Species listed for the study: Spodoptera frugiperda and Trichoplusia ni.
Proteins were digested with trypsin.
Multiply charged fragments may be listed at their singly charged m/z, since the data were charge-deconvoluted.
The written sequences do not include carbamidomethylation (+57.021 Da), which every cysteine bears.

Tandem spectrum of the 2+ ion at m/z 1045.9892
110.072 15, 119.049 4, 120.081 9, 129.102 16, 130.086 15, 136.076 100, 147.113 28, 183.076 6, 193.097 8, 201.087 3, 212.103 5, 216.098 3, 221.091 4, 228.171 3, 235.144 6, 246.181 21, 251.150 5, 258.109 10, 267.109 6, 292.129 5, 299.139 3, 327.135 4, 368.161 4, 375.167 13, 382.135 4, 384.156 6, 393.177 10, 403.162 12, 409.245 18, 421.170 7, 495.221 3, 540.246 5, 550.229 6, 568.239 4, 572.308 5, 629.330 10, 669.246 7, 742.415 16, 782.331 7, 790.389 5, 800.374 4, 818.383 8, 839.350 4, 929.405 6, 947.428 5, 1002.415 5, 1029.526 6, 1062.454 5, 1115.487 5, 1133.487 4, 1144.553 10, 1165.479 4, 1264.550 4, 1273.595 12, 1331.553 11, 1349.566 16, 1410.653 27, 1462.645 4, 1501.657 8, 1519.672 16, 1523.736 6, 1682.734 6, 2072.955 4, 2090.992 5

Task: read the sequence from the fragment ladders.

The 2+ precursor at m/z 1045.9892 corresponds to a neutral mass of 2089.964 Da.

y-ion series, C-terminus onward, starting at 19.018 (water plus a proton):
y1 147.113: +128.095 = K
y2 246.181: +99.068 = V
y3 409.245: +163.064 = Y
y4 572.308: +163.063 = Y
y5 629.330: +57.022 = G
y6 742.415: +113.085 = L/I
y 1029.526: +287.111 = a gap that may be T + W (this step gives no order)
y 1144.553: +115.027 = D
y 1273.595: +129.042 = E
y 1410.653: +137.058 = H
y 1523.736: +113.083 = L/I
Delta mass, final y ion to intact peptide (MH+): 567.24 = an unassigned stretch

Start at 1.007 (a proton) and follow the b series from the N-terminus:
b2 201.087: +200.080 = a gap that may be A + E (this step gives no order)
b3 258.109: +57.022 = G
b4 421.170: +163.061 = Y
b5 568.239: +147.069 = F
b7 818.383: +250.144 = a gap that may be H + L/I (this step gives no order)
b8 947.428: +129.045 = E
b9 1062.454: +115.026 = D
b10 1133.487: +71.033 = A
b12 1349.566: +216.079 = a gap that may be D + T, or E + S (this step gives no order)
b13 1462.645: +113.079 = L/I
b14 1519.672: +57.027 = G
b15 1682.734: +163.062 = Y
Whole peptide (MH+, less water) minus the last b ion: 390.23 = an unassigned stretch

Reading, N- to C-terminus: [gap 200.080]GYFLHEDA[gap 216.079]LGYYVK (unresolved stretches are given as masses). L is written for L/I.

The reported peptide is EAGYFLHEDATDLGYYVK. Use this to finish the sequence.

EA weighs 200.080, for the gap of 200.080.
TD weighs 216.075, for the gap of 216.079.
The peptide's calculated mass is 2089.963 Da.

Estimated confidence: 0.99
Assigned peaks: 110.072 (immonium H), 120.081 (immonium F), 129.102 (y(1)-H2O), 130.086 (y(1)-NH3), 136.076 (immonium Y), 147.113 (y(1)), 183.076 (b(2)-H2O), 193.097 (internal GY-CO), 201.087 (b(2)), 221.091 (internal GY), 228.171 (y(2)-H2O), 246.181 (y(2)), 251.150 (internal LH), 258.109 (b(3)), 267.109 (internal HE), 292.129 (internal AGY), 299.139 (internal YY-CO), 327.135 (internal YY), 368.161 (internal GYF), 382.135 (internal HED), 384.156 (internal GYY), 393.177 (a(4)), 403.162 (b(4)-H2O), 409.245 (y(3)), 421.170 (b(4)), 495.221 (internal LHED), 540.246 (a(5)), 550.229 (b(5)-H2O), 568.239 (b(5)), 572.308 (y(4)), 629.330 (y(5)), 742.415 (y(6)), 790.389 (a(7)), 800.374 (b(7)-H2O), 818.383 (b(7)), 947.428 (b(8)), 1029.526 (y(9)), 1062.454 (b(9)), 1115.487 (b(10)-H2O), 1133.487 (b(10)), 1144.553 (y(10)), 1273.595 (y(11)), 1331.553 (b(12)-H2O), 1349.566 (b(12)), 1410.653 (y(12)), 1462.645 (b(13)), 1501.657 (b(14)-H2O), 1519.672 (b(14)), 1523.736 (y(13)), 1682.734 (b(15))